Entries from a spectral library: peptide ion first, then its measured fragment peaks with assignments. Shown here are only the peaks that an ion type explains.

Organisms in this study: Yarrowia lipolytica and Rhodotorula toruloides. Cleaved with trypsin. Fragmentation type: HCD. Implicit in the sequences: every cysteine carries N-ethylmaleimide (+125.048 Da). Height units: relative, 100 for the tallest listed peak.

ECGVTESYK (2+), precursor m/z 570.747
129.101  23 "y(1)-H2O", 130.085  3 "y(1)-NH3", 136.075  1 "immonium Y", 147.112  8 "y(1)", 157.096  1 "int(GV)", 201.122  1 "int(VT)", 231.096  3 "int(TE)", 240.132  2 "int(GVT-H2O)"
258.143  2 "int(GVT)", 286.085  2 "int(CG)", 292.164  1 "y(2)-H2O", 300.118  2 "int(TES-H2O)", 310.175  10 "y(2)", 318.128  3 "int(TES)", 330.111  11 "a(2)", 340.095  15 "b(2)-H2O"
358.106  5 "b(2)", 379.194  1 "y(3)-H2O", 383.192  2 "y(7)-H2O++", 397.116  20 "b(3)-H2O", 397.207  20 "y(3)", 415.129  3 "b(3)", 486.200  1 "int(CGVT)", 496.186  4 "b(4)-H2O"
508.240  4 "y(4)-H2O", 526.250  15 "y(4)", 597.233  7 "b(5)-H2O", 609.287  5 "y(5)-H2O", 627.298  100 "y(5)", 726.367  9 "y(6)", 765.375  3 "y(7)-H2O", 783.387  66 "y(7)"
1011.444  6 "y(8)"
Probability: 99%

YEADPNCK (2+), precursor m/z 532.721
129.102  1 "y(1)-H2O", 136.075  81 "immonium Y", 147.112  2 "y(1)", 212.103  3 "int(PN)", 265.118  82 "a(2)", 293.113  52 "b(2)", 293.636  1 "y(4)++", 364.150  5 "b(3)"
375.169  10 "y(2)", 440.160  4 "int(PNC)", 472.187  2 "y(3)-NH3", 479.177  5 "b(4)", 489.212  4 "y(3)", 523.718  1 "precursor-H2O++", 524.208  1 "precursor-NH3++", 568.255  3 "y(4)-H2O"
569.238  7 "y(4)-NH3", 586.265  97 "y(4)", 684.261  1 "y(5)-NH3", 701.291  15 "y(5)", 772.328  100 "y(6)", 883.358  10 "y(7)-H2O", 901.370  36 "y(7)"
Probability: 99%

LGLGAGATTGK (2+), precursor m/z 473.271
129.065  4 "int(GA)", 129.102  6 "y(1)-H2O", 143.116  9 "a(2)", 147.112  5 "y(1)", 171.111  23 "b(2)", 186.086  3 "int(GAG)", 204.135  5 "y(2)", 299.170  7 "int(GLGA)"
388.218  15 "y(9)++", 406.228  7 "y(4)", 534.287  28 "y(6)", 605.324  22 "y(7)", 644.333  7 "y(8)-H2O", 662.346  100 "y(8)", 775.431  20 "y(9)", 832.451  58 "y(10)"
Probability: 99%

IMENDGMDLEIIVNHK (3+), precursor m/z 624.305
110.070  6 "immonium H", 217.136  100 "a(2)", 226.081  5 "int(EN-H2O)", 233.094  5 "int(ME-CO)", 244.092  4 "int(EN)", 245.131  28 "b(2)", 261.089  10 "int(ME)", 284.170  11 "y(2)"
362.229  5 "y(6)++", 374.173  6 "b(3)", 381.187  4 "y(3)-NH3", 398.214  24 "y(3)", 417.743  5 "y(7)-H2O++", 480.256  4 "y(4)-NH3", 483.294  4 "y(8)++", 497.282  35 "y(4)"
540.804  5 "y(9)++", 586.611  5 "y(15)+++", 606.324  8 "y(10)++", 610.365  49 "y(5)", 634.836  20 "y(11)++", 683.841  4 "y(12)-NH3++", 692.349  35 "y(12)++", 723.449  41 "y(6)"
740.366  5 "y(13)-H2O++", 740.857  11 "y(13)-NH3++", 749.371  48 "y(13)++", 804.887  53 "y(14)-H2O++", 813.892  67 "y(14)++", 834.477  5 "y(7)-H2O", 852.490  34 "y(7)", 870.402  4 "y(15)-H2O++"
870.901  7 "y(15)-NH3++", 879.412  40 "y(15)++", 906.331  14 "b(8)", 965.574  16 "y(8)", 1019.423  4 "b(9)", 1080.603  22 "y(9)", 1148.457  10 "b(10)", 1211.636  7 "y(10)"
1268.665  11 "y(11)", 1383.692  11 "y(12)"
Probability: 99%